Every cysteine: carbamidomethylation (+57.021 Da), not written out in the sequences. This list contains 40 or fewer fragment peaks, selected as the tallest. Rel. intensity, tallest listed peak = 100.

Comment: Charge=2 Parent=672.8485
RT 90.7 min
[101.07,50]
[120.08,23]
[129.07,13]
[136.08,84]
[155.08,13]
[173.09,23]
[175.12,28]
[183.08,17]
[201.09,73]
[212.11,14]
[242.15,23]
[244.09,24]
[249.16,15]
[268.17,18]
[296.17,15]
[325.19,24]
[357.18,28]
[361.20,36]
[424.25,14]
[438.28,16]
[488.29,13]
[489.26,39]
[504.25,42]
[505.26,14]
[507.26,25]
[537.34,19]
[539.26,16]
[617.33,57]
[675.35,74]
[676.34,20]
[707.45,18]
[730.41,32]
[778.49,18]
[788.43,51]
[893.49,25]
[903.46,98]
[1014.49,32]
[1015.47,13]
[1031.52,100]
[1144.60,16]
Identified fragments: y(1) +R = 175.12; y(2) +W = 361.20; y(3) +Q = 489.26; y(4) +W = 675.35; y(5) +L = 788.43; y(6) +D = 903.46; y(7) +Q = 1031.52; y(8) +I = 1144.60; b(2) +EA = 201.09; y(7)-NH3 = 1014.49; y(7)-H2O^2+ = 507.26; b(2)-H2O = 183.08; b(3)-H2O = 296.17; b(5)-H2O = 539.26; a(2) = 173.09; internal-IQ = 242.15; internal-QD = 244.09; internal-IQD = 357.18; Q immonium = 101.07
Possible peptides:
  EAIQDLWQWR - very high, 99%
Elemental formula: C62H89N17O17
Calculated monoisotopic mass: 1343.6622 Da
Error: +15.0 ppm
Explained intensity: 60%
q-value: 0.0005
Organism: Homo sapiens
Observed mass: 1343.682 Da
Cleavage: one end was not made by the enzyme

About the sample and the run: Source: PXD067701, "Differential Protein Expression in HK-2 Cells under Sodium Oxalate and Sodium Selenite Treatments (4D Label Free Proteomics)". The sample analysed here came from Homo sapiens. Sample details: strain: HK-2; material: cells. Proteins were proteolysed with trypsin. Fragmentation by HCD; spectra measured on Q Exactive.